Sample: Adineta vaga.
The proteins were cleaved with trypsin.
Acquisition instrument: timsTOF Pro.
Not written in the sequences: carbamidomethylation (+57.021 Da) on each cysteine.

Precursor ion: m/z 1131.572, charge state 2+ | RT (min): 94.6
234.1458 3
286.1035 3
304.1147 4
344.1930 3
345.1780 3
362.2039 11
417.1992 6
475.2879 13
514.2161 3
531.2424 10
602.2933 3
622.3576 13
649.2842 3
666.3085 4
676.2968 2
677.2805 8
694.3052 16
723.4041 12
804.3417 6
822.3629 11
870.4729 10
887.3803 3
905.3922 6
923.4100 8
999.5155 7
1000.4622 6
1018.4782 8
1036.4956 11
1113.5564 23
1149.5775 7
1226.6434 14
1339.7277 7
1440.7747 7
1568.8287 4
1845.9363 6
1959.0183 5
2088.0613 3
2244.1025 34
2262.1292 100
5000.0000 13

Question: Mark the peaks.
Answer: 234.1458 (y2), 286.1035 (b3-H2O), 304.1147 (b3), 344.1930 (y3-H2O), 345.1780 (y3-NH3), 362.2039 (y3), 417.1992 (b4), 475.2879 (y4), 514.2161 (b5-NH3), 531.2424 (b5), 622.3576 (y5), 666.3085 (a6), 676.2968 (b6-H2O), 677.2805 (b6-NH3), 694.3052 (b6), 723.4041 (y6), 822.3629 (b7), 870.4729 (y7), 905.3922 (b8-H2O), 923.4100 (b8), 999.5155 (y8), 1018.4782 (b9-H2O), 1036.4956 (b9), 1113.5564 (y9), 1149.5775 (b10), 1226.6434 (y10), 1339.7277 (y11), 1440.7747 (y12), 1568.8287 (y13), 1845.9363 (y15), 1959.0183 (y16), 2088.0613 (y17), 2262.1292 (parent)

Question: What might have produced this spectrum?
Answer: SSEINYQTLLNEFTFIQSK
Probability correct: 0.99